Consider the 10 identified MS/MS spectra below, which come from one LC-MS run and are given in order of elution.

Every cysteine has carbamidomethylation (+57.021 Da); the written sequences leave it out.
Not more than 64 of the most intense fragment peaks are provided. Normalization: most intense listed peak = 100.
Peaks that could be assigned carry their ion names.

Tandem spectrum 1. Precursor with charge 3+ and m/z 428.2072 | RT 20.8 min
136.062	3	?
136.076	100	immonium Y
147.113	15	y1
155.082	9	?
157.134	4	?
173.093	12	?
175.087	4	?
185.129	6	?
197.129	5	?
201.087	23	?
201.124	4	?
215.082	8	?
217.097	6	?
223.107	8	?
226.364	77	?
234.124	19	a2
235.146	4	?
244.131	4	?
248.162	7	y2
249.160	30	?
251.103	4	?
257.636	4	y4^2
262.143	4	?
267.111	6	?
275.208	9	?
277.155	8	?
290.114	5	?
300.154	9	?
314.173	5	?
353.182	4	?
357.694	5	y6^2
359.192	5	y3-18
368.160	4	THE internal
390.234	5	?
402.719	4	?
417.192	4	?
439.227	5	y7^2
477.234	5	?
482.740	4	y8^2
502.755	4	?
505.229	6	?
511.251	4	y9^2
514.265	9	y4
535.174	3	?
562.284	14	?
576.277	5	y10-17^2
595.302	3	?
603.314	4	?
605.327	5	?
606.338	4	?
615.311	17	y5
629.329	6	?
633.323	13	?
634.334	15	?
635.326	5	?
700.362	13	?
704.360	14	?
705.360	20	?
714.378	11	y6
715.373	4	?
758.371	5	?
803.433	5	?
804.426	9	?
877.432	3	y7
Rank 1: NFGSYVTHETK
Confidence: very high
Chemical formula: C57H83N15O19
Error: +0.6 ppm
Probable second peptide in the scan: YLAEVAAGDDKK, 3+, precursor 427.22. Ions: y2 275.21, b2 277.16, y3 390.23, b4 477.23, y5 562.28, y6 633.32, y7 704.36, y8 803.43

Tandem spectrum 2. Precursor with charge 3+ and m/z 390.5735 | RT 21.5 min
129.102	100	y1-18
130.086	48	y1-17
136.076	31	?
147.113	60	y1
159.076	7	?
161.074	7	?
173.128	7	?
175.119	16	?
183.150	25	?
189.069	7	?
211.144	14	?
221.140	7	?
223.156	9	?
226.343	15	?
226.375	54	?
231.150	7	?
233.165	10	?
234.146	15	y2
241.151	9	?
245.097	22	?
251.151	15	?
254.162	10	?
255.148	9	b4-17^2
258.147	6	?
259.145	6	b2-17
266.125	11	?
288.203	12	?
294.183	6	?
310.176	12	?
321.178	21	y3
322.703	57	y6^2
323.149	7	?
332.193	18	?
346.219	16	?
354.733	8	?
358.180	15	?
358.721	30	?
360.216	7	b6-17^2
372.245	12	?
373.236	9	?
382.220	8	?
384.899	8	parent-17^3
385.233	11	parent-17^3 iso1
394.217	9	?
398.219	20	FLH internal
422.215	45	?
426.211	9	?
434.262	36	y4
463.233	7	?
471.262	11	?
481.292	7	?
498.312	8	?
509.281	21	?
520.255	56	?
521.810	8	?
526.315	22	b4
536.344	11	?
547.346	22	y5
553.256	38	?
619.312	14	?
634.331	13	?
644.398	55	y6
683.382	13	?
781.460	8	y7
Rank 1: KFLHPLLSSK
Confidence: very high
Chemical formula: C56H92N14O13
Error: +1.6 ppm
Species: Homo sapiens

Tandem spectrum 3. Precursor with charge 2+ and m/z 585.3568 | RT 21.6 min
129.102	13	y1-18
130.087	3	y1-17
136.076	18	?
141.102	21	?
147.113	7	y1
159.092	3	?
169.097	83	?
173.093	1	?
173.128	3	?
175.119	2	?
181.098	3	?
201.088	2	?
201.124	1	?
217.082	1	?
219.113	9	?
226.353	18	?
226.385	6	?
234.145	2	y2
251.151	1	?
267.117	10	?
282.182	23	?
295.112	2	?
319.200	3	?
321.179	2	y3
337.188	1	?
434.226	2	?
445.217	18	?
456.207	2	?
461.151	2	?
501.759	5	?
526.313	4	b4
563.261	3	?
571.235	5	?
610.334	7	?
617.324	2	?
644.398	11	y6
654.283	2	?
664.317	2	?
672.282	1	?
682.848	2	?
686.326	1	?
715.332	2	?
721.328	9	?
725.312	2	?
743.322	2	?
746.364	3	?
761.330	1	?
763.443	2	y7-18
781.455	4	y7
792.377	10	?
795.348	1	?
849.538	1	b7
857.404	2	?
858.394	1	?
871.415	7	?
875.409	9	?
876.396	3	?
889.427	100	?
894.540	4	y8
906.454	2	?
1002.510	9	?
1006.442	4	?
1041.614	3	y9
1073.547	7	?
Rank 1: KFLHPLLSSK
Confidence: high
Chemical formula: C56H92N14O13
Error: +1.9 ppm
Species: Homo sapiens

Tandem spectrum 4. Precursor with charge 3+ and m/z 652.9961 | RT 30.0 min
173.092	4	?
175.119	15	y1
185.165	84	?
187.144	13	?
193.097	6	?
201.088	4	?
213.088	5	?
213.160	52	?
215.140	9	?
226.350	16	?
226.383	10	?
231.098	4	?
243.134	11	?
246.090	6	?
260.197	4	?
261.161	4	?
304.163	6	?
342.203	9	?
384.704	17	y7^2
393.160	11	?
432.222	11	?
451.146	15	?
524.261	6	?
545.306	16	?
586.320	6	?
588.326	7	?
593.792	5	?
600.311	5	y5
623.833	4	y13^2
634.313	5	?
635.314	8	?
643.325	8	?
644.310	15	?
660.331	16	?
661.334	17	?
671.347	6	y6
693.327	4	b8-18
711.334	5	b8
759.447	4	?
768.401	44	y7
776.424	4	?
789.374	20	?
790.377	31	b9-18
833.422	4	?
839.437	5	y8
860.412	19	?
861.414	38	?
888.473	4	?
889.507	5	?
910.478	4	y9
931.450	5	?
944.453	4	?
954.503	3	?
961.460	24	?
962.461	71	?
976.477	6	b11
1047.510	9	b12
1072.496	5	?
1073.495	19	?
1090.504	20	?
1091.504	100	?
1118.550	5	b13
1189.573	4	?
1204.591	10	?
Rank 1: GPSPSSPTPPAAAAPAEQAPR
Confidence: high
Chemical formula: C84H133N25O29
Error: -1.9 ppm
Species: Homo sapiens

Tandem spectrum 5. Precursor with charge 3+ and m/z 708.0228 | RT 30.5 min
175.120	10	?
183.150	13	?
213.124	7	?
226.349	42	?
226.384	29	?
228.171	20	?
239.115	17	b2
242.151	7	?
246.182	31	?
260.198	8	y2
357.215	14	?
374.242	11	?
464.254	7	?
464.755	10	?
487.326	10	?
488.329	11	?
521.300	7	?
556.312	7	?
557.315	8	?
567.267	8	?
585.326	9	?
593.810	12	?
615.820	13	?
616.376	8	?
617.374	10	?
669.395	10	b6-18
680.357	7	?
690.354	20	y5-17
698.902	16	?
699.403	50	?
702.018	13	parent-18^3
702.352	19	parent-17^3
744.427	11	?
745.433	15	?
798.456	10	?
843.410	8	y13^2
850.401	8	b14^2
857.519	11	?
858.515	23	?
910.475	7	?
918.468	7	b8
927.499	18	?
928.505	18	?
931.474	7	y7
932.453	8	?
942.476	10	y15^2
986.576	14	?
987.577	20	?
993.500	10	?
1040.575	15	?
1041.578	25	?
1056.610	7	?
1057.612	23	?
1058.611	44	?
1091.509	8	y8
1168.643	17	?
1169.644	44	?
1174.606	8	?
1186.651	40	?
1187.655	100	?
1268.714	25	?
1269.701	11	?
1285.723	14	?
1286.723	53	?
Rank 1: HTVVHLACICHSFHYIK
Confidence: high
Chemical formula: C96H144N28O23S2
Error: +3.1 ppm
Species: Homo sapiens
Probable second peptide in the scan: KVEAQLQELQVK, 2+, precursor 706.91. Ions: b2 228.17, y2 246.18, b3 357.22, y3 374.24, y4 487.33, b5 556.31, y6 744.43, y9 1056.61

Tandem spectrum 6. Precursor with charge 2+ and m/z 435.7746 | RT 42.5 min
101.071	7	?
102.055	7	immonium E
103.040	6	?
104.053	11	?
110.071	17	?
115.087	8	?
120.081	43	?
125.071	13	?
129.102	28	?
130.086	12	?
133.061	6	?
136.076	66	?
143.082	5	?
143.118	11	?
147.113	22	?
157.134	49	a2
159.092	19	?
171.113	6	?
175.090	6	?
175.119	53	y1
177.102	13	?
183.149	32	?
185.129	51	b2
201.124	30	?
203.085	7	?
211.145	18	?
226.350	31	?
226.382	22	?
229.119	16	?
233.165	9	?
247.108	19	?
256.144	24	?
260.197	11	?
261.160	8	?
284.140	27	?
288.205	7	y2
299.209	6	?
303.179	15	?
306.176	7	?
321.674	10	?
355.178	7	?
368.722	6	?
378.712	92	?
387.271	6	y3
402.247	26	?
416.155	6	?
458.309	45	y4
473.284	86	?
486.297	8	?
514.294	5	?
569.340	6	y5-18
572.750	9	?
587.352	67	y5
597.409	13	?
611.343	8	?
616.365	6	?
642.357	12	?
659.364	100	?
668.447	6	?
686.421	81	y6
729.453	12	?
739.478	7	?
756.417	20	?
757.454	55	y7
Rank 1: LAVEAVLR
Confidence: very high
Chemical formula: C39H71N11O11
Error: +1.4 ppm
Species: Homo sapiens

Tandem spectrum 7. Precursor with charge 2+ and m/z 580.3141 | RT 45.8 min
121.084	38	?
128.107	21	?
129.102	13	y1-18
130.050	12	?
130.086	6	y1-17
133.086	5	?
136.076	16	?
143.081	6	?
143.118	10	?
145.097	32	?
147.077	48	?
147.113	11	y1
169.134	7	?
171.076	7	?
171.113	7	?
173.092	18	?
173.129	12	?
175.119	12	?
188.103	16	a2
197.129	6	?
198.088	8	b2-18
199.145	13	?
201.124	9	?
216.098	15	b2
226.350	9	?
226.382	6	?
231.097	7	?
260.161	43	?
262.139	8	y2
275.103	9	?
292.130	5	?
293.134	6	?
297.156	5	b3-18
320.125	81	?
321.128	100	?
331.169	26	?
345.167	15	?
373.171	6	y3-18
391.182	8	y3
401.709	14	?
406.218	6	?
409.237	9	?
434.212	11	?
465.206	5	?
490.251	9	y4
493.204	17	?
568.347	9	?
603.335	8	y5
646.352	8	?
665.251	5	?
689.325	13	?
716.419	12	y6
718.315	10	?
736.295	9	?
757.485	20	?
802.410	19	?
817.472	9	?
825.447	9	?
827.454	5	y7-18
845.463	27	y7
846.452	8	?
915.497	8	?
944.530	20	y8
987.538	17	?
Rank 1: NTVELLVEDK
Confidence: very high
Chemical formula: C50H86N12O19
Error: +0.4 ppm
Species: Homo sapiens

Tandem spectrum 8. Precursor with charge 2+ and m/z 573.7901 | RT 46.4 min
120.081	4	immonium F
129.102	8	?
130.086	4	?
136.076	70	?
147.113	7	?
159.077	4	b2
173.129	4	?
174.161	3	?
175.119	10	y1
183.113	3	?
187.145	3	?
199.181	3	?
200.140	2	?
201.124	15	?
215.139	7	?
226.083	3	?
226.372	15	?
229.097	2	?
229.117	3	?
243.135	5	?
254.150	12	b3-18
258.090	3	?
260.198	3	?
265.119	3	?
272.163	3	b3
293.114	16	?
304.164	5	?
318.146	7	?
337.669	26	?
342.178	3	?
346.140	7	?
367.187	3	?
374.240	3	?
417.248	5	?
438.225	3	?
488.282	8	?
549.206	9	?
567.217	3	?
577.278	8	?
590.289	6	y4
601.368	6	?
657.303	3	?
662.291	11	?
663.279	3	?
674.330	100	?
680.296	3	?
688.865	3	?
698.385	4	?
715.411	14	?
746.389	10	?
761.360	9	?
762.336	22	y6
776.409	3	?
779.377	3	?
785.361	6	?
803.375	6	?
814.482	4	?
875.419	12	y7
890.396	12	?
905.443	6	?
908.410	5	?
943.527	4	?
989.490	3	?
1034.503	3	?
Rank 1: ASLLGDMHFR
Confidence: high
Chemical formula: C50H79N15O14S
Error: +0.4 ppm
Species: Homo sapiens
Probable second peptide in the scan: ENDAHLVEVNLNNIK, 3+, precursor 574.63. Ions: y1 147.11, y2 260.20, y3 374.24, y4 488.28, b5 567.22, y5 601.37, b6 680.30, y6 715.41, y7 814.48, b8 908.41, y8 943.53

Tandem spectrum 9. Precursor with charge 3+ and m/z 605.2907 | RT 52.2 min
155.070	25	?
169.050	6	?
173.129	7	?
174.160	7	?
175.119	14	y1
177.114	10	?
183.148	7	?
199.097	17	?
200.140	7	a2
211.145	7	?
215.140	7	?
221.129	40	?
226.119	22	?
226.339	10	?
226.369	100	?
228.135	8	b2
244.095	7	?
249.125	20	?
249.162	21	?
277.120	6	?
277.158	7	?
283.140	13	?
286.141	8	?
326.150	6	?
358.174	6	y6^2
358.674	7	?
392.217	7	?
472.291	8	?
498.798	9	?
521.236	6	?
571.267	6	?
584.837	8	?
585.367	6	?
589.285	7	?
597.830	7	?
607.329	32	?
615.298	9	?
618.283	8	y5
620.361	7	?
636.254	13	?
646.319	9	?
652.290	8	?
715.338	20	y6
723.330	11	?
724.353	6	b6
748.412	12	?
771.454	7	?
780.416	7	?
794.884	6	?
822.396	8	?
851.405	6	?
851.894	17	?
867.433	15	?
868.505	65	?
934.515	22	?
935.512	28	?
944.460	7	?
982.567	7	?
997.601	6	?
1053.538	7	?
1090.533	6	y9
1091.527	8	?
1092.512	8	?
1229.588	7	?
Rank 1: INEMVHFDLPGQEER
Confidence: high
Chemical formula: C78H120N22O26S
Error: +2.1 ppm
Species: Homo sapiens

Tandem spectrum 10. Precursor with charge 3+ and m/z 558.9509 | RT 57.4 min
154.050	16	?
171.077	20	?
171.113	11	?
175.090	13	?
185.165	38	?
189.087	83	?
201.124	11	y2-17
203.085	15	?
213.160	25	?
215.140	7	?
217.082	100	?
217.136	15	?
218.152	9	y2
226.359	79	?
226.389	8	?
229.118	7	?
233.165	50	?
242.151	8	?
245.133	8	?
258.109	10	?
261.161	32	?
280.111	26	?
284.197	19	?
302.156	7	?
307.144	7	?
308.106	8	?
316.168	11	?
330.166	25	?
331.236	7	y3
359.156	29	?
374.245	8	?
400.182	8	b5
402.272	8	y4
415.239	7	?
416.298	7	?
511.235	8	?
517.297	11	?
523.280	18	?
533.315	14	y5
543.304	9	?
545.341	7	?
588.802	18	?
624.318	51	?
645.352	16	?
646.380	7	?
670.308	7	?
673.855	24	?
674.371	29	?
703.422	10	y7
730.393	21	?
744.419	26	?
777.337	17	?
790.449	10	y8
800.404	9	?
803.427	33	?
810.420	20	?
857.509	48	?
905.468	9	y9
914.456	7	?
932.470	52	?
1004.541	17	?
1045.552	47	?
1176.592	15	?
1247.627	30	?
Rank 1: AAAGELQEDSGLMALAK
Confidence: high
Chemical formula: C70H119N19O26S
Error: +0.9 ppm
Species: Homo sapiens

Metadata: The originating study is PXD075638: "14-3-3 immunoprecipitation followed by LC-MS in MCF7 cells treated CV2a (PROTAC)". Sample origin: Homo sapiens. The study tests whether a molecular glue-based PROTAC (CV2a), linking a 14-3-3/ERα stabilizer to a VHL ligand, stabilizes the 14-3-3/ERα complex in cells. MCF7 cells were treated with vehicle (DMSO) or 10 µM CV2a for 6 or 24 h, and endogenous 14-3-3 was immunoprecipitated and its interactors were profiled by label-free LC-MS/MS. Sample details: strain: MCF7; material: cells; extract: pan-14-3-3 immunoprecipitation. Proteolytic enzyme: trypsin. The measurements used Orbitrap Exploris 480 as the mass spectrometer and HCD for fragmentation.